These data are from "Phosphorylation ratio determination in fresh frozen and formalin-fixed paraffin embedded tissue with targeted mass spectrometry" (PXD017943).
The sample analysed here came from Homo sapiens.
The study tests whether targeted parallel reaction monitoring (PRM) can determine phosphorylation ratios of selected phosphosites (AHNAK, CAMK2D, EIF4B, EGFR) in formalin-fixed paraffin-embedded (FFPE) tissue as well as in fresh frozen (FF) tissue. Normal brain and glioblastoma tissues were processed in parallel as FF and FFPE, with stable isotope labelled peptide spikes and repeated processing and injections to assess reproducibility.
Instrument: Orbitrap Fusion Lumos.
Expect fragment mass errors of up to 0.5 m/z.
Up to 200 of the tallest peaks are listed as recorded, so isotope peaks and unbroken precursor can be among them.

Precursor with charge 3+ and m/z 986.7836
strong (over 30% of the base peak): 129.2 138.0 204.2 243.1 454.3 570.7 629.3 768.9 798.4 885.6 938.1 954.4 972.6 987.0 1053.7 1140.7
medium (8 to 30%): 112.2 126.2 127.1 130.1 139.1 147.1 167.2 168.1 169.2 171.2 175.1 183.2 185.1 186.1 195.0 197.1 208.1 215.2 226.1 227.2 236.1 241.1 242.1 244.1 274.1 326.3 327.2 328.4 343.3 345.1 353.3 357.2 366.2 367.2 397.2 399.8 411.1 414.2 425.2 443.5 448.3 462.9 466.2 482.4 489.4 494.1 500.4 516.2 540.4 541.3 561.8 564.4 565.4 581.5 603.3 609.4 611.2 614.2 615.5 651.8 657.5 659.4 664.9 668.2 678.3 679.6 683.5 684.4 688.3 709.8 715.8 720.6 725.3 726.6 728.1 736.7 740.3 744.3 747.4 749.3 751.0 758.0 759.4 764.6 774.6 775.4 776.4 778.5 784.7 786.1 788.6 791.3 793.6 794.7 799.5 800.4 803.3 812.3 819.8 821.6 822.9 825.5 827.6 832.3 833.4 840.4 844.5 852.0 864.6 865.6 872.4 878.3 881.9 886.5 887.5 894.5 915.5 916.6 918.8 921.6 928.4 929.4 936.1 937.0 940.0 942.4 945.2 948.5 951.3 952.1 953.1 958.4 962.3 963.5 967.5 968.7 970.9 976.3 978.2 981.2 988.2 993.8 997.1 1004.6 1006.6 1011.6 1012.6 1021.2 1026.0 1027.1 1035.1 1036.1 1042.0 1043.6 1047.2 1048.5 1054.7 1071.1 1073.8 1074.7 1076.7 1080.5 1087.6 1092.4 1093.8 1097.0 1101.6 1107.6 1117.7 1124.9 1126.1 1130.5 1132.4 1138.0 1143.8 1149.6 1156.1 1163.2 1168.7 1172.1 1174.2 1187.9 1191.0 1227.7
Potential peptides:
* IKEEEPVEVDSS[+79.9663]PPDSPASSPC[+57.0215]SPPLK: 80%
* IKEEEPVEVDS[+79.9663]SPPDSPASSPC[+57.0215]SPPLK: 15%
These differ only in where the modification sits.
From protein: Cyclic AMP-dependent transcription factor ATF-7 (ATF7, P17544) | Location: 106-132 | Protein's organism: Homo sapiens | Measured neutral mass: 2957.329 Da
Fragment annotation (best match): y1 147.1 | y3 357.2 | y4 454.3 | y7 798.4 | y8 885.6 | y9 972.6 | y10 1043.6 | y11 1140.7 | y12 1227.7 | y14²⁺ 720.6 | y15²⁺ 768.9 | b4 500.4 | b5 629.3 | b7 825.5 | b9 1053.7 | b10 1168.7 | y1-H2O 129.2 | prec-H3PO4³⁺ 954.4 | y7 13C 799.5 | y8 13C 886.5 | b9 13C 1054.7